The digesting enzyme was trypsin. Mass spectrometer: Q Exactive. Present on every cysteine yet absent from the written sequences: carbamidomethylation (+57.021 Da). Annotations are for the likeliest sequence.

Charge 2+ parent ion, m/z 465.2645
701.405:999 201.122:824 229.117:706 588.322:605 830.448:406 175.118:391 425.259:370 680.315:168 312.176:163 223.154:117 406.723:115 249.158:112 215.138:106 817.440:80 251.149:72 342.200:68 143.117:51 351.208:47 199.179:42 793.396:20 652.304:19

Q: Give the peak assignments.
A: {"175.12": "y1 +R", "312.18": "y2 +H", "425.26": "y3 +L", "588.32": "y4 +Y", "701.41": "y5 +L", "351.21": "y5^2", "830.45": "y6 +E", "229.12": "b2 +VE", "342.20": "b3 +L", "406.72": "y6-H2O^2", "201.12": "a2", "223.15": "int(LH-CO)", "251.15": "int(LH)"}

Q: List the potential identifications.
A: VELYLHR
How sure: very strong